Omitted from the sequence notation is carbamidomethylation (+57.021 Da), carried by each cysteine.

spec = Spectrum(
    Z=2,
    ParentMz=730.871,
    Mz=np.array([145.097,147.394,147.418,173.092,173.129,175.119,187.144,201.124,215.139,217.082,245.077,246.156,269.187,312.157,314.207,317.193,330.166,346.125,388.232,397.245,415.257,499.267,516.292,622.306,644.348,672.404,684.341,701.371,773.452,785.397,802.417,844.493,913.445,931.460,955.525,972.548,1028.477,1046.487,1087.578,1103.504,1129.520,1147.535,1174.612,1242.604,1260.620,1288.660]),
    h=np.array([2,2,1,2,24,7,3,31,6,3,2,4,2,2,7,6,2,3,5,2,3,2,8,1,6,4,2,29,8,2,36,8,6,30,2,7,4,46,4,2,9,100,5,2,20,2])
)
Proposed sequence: SLITDETGQQAAAR
Confidence: very high, 99%
Modifications: none
Bond coverage: 12 of 13
Source protein: V-type proton ATPase subunit a (LOC113500605, A0A7E5W9D6)
Residues: 153-166
Taxon: Trichoplusia ni
Order not shown by the fragments: S1-L2
Assigned peaks:
ion	m/z
a2	173.129
y1	175.119
internal-IT-CO	187.144
b2	201.124
internal-IT	215.139
internal-TD	217.082
internal-DE	245.077
y2	246.156
internal-ITD-H2O	312.157
b3	314.207
y3	317.193
internal-ITD	330.166
internal-TDE	346.125
y4	388.232
b4-H2O	397.245
b4	415.257
y5-NH3	499.267
y5	516.292
y12-NH3(2+)	622.306
y6	644.348
y7-NH3	684.341
y7	701.371
y8-NH3	785.397
y8	802.417
y9-H2O	913.445
y9	931.460
y10-H2O	1028.477
y10	1046.487
y11-H2O	1129.520
y11	1147.535
y12-H2O	1242.604
y12	1260.620

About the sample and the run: The study's record names Spodoptera frugiperda and Trichoplusia ni. The sample: strain: High Five; material: cells; extract: tryptic peptides, high pH reversed-phase prefractionated; method: MaxQuant Andromeda peak list, HCD FTMS. Proteolysis: trypsin. Multiply charged fragments may be listed at their singly charged m/z, since the data were charge-deconvoluted.